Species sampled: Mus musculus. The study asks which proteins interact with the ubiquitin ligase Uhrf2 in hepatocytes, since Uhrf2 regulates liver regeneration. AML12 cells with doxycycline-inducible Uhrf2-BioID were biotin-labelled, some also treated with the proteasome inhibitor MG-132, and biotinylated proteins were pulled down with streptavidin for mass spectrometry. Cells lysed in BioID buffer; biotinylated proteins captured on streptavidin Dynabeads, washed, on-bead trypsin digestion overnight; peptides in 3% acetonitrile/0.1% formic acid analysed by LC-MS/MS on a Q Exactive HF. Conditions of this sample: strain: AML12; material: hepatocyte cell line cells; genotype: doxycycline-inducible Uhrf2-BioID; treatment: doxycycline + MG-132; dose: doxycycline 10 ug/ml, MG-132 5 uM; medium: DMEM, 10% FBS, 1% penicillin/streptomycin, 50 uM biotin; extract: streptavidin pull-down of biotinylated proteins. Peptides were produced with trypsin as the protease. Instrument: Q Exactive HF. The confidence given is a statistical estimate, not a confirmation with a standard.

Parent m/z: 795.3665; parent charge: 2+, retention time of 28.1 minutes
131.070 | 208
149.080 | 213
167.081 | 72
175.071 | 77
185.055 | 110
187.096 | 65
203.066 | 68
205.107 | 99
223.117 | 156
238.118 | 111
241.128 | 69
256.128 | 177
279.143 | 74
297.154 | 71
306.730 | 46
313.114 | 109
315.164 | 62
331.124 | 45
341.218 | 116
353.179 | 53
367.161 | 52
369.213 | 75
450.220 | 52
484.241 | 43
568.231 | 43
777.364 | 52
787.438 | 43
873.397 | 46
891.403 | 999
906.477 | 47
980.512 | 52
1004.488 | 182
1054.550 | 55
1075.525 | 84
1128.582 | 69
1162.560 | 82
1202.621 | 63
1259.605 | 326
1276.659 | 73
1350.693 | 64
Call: DSQPSALPSEQESSK
P(correct): 0.99
Elemental formula: C64H104N18O29 | Precursor error: -2.0 ppm | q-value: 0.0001 | Taxon: Mus musculus | Order not shown by the fragments: D1-S2, P8-Q11, E12-K15
Peaks accounted for:
ion	m/z
y4	450.220
y8	891.403
y9 +L	1004.488
y10 +A	1075.525
y11 +S	1162.560
y12 +P	1259.605
b2 +DS	203.066
b3 +Q	331.124
y8-H2O	873.397
b2-H2O	185.055
b3-H2O	313.114
b6-H2O	568.231
a2	175.071
internal-PSA-H2O	238.118
internal-PSA	256.128
internal-PSAL	369.213